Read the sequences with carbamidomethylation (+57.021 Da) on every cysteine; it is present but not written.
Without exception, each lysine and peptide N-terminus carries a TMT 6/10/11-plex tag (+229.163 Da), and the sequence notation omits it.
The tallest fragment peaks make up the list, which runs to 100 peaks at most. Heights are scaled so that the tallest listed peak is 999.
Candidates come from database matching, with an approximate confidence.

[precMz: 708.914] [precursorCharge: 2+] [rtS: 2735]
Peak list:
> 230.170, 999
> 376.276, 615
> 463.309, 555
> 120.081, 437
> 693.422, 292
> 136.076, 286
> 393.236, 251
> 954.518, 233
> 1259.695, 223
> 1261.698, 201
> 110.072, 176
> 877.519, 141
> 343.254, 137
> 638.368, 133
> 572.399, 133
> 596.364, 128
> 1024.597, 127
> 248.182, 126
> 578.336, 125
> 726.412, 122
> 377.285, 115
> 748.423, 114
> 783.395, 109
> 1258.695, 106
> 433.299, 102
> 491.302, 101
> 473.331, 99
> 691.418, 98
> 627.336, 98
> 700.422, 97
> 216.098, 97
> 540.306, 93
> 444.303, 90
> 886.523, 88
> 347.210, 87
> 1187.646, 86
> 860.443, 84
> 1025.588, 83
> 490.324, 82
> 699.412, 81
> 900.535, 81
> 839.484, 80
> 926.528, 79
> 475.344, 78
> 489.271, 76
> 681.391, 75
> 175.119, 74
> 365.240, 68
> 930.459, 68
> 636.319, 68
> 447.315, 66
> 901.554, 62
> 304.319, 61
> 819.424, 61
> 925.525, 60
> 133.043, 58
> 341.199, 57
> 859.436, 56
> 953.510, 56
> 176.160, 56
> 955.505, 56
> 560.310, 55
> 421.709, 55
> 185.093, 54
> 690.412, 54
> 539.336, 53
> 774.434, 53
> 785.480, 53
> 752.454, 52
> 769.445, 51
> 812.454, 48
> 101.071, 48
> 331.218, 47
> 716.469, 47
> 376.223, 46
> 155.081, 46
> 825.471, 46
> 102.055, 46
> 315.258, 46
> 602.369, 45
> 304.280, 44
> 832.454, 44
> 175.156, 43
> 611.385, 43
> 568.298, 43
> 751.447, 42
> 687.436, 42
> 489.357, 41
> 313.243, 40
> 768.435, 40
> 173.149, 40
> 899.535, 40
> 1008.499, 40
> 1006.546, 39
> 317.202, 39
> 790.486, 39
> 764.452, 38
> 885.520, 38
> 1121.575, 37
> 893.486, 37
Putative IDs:
1. YFSVLDSK [0.99]
Monoisotopic mass: 1415.8066 Da | Bonds covered: 7 of 7 | From protein: Protein adenylyltransferase FICD (Ficd, Q6AY47) | Position in protein: 194-201 | Neutral mass: 1415.813 Da | Residues whose order the peaks leave open: none
Peak labels:
mz,ion
230.17,intact tag
376.28,y1
463.31,y2
120.08,Imm-F
136.08,Imm-Y
393.24,b1
954.52,b6
877.52,y6
1024.60,y7
578.34,y3
726.41,b4
691.42,y4
627.34,b3
540.31,b2
839.48,b5
926.53,a6
365.24,a1
790.49,y5

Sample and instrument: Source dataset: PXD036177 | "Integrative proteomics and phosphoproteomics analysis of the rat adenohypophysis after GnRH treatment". Species sampled: Rattus norvegicus. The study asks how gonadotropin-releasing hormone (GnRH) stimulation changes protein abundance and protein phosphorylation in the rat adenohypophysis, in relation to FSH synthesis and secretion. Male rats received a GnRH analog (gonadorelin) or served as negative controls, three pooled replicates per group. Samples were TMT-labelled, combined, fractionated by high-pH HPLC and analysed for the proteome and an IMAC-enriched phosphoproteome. Sample conditions: material: adenohypophysis; multiplexed conditions: negative control and GnRH (gonadorelin) treated. Protein cleavage by trypsin. Recorded with HCD fragmentation (instrument: Q Exactive HF).